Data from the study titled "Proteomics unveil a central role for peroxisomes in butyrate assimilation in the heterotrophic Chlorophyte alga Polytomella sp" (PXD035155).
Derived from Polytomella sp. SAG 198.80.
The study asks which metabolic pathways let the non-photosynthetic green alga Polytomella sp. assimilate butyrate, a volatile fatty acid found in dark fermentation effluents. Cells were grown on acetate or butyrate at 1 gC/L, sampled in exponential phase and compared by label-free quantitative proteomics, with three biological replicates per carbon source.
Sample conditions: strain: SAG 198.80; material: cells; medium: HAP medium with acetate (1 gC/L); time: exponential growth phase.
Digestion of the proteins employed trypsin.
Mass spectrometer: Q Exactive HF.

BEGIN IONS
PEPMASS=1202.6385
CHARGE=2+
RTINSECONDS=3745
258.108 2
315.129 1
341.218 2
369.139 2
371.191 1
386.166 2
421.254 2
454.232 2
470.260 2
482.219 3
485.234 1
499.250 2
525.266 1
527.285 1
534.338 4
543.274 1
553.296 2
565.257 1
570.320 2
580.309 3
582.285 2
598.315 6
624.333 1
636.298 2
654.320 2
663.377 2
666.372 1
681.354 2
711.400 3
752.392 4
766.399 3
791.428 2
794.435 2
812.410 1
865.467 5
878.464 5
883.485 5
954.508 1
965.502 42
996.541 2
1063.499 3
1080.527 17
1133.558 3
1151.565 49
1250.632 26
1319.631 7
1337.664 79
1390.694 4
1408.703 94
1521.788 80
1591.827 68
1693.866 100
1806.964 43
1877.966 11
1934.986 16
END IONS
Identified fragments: {"y3": 421.254, "y4": 534.338, "y5": 663.377, "y6": 791.428, "y7": 878.464, "y8": 965.502, "y9": 1080.527, "y10": 1151.565, "y11": 1250.632, "y12": 1337.664, "y13": 1408.703, "y14": 1521.788, "y16": 1693.866, "y17": 1806.964, "y18": 1877.966, "y19": 1934.986, "b3": 341.218, "b4": 470.260, "b5": 527.285, "b6": 598.315, "b7": 711.400, "b9": 883.485, "y9-NH3": 1063.499, "y10-H2O": 1133.558, "y13-H2O": 1390.694, "y14-H2O^2": 752.392, "b6-H2O": 580.309, "b8-H2O": 794.435, "b9-H2O": 865.467, "a6": 570.320, "int(QE)": 258.108, "int(QEG)": 315.129, "int(QEL)": 371.191, "int(QEGA)": 386.166}
What it could be:
1. IVQEGALTALASVADSSQELFVR [0.99]
Mods: none
Molecular formula: C105H174N28O36
Monoisotopic mass: 2403.2646 Da
Precursor error: -0.9 ppm
Share of listed intensity explained: 85%
Cleavages seen: 17 of 22
Neutral mass: 2403.262 Da